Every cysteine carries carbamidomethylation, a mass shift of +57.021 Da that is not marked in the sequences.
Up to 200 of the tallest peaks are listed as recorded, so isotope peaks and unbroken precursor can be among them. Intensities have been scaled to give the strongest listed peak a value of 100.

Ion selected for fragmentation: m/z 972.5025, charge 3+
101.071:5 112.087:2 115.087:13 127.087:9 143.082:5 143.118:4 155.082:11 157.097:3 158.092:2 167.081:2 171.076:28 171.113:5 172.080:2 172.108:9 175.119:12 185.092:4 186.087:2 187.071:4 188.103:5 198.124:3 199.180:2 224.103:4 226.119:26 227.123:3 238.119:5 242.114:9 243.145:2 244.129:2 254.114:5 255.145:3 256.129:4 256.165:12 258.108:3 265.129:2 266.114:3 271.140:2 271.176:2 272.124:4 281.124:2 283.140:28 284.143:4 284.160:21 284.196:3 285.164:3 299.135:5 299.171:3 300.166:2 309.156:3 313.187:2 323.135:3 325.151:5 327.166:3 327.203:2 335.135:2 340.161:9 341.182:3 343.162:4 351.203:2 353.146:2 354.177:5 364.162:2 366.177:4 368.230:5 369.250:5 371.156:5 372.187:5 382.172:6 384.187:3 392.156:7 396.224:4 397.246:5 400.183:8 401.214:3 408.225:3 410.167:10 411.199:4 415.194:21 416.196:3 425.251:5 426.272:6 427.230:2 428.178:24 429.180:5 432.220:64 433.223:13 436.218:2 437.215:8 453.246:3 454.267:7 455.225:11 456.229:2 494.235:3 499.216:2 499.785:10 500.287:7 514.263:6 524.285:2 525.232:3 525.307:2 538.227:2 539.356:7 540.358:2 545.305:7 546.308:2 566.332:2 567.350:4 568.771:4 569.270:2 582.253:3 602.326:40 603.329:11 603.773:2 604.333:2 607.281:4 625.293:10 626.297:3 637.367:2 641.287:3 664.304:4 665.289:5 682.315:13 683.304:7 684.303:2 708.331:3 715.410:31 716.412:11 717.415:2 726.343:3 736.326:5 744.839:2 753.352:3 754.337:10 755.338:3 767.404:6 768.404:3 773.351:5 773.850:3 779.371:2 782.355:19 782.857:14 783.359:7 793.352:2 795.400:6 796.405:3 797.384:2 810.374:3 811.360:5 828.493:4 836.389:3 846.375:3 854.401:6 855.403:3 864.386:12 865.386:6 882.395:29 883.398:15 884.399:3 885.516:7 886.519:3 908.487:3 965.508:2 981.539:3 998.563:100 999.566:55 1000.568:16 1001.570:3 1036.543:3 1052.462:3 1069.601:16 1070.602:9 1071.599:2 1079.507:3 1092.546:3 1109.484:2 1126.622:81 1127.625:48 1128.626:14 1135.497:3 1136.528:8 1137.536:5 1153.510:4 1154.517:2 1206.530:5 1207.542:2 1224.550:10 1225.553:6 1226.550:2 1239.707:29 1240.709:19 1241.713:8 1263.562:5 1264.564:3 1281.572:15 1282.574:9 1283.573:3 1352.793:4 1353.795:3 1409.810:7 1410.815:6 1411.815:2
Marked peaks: 175.119 = y1, 432.220 = y4, 545.305 = y5, 602.326 = y6, 715.410 = y7, 828.493 = y8, 885.516 = y9, 998.563 = y10, 499.785 = y10++, 1069.601 = y11, 1126.622 = y12, 1239.707 = y13, 1352.793 = y14, 1409.810 = y15, 155.082 = b2, 242.114 = b3, 299.135 = b4, 428.178 = b5, 525.232 = b6, 582.253 = b7, 683.304 = b8, 754.337 = b9, 811.360 = b10, 882.395 = b11, 1052.462 = b13, 1153.510 = b14, 1224.550 = b15, 1281.572 = b16, 158.092 = y1-NH3, 415.194 = y4-NH3, 981.539 = y10-NH3, 224.103 = b3-H2O, 281.124 = b4-H2O, 410.167 = b5-H2O, 665.289 = b8-H2O, 736.326 = b9-H2O, 793.352 = b10-H2O, 864.386 = b11-H2O, 1135.497 = b14-H2O, 1206.530 = b15-H2O, 1263.562 = b16-H2O, 127.087 = a2, 271.140 = a4, 400.183 = a5, 726.343 = a9, 783.359 = a10, 854.401 = a11, 143.082 = internal P[Oxidation]G-CO, 143.118 = internal GL-CO, 157.097 = internal PS-CO, 167.081 = internal PS-H2O, 171.076 = internal P[Oxidation]G, 171.113 = internal GL, 185.092 = internal PS, 186.087 = internal QG, 187.071 = internal GE, 198.124 = internal PQ-CO, 226.119 = internal PQ, 238.119 = internal PGT-H2O, 254.114 = internal P[Oxidation]GT-H2O, 256.129 = internal PGT, 258.108 = internal P[Oxidation]GS, 272.124 = internal P[Oxidation]GT, 283.140 = internal GPQ, 284.160 = internal P[Oxidation]GI, 284.196 = internal GLL, 299.171 = internal QGL, 327.166 = internal PGTA, 340.161 = internal GPQG, 341.182 = internal GLP[Oxidation]G, 343.162 = internal AP[Oxidation]GT, 354.177 = internal AGPQ, 371.156 = internal PSGE, 384.187 = internal PGTAG, 396.224 = internal PQGL, 397.246 = internal P[Oxidation]GIL, 454.267 = internal P[Oxidation]GILG, 455.225 = internal PGTAGA, 566.332 = internal PQGLLG, 567.350 = internal P[Oxidation]GILGL, 101.071 = imm Q, 112.087 = imm R-NH3, 172.080 = internal P[Oxidation]G M+1, 227.123 = internal PQ M+1, 284.143 = internal GPQ M+1, 285.164 = internal P[Oxidation]GI M+1, 416.196 = y4-NH3 M+1, 429.180 = b5 M+1, 433.223 = y4 M+1, 456.229 = internal PGTAGA M+1, 500.287 = y10++ M+1, 546.308 = y5 M+1, 603.329 = y6 M+1, 604.333 = y6 M+2, 684.303 = b8 M+1, 716.412 = y7 M+1, 717.415 = y7 M+2, 755.338 = b9 M+1, 855.403 = a11 M+1, 865.386 = b11-H2O M+1, 883.398 = b11 M+1, 884.399 = b11 M+2, 886.519 = y9 M+1, 999.566 = y10 M+1, 1000.568 = y10 M+2, 1001.570 = y10 M+3, 1070.602 = y11 M+1, 1071.599 = y11 M+2, 1127.625 = y12 M+1, 1128.626 = y12 M+2, 1154.517 = b14 M+1, 1207.542 = b15-H2O M+1, 1225.553 = b15 M+1, 1226.550 = b15 M+2, 1240.709 = y13 M+1, 1241.713 = y13 M+2, 1264.564 = b16-H2O M+1, 1282.574 = b16 M+1, 1283.573 = b16 M+2, 1353.795 = y14 M+1, 1410.815 = y15 M+1, 1411.815 = y15 M+2
Best match: GPSGEPGTAGAP[Oxidation]GTAGPQGLLGAP[Oxidation]GILGLP[Oxidation]GSR (confidence 0.70); or none of these (confidence 0.30)
Neutral mass: 2914.486 Da

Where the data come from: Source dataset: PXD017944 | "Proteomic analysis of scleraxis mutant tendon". The material is from Mus musculus. Experimental condition: material: plantaris tendon; genotype: scleraxis mutant; treatment: mechanical overload; time: 7 days overload; extract: 4 M guanidine-HCl soluble fraction. Cleaved with trypsin. Tandem mass spectra were obtained on Q Exactive.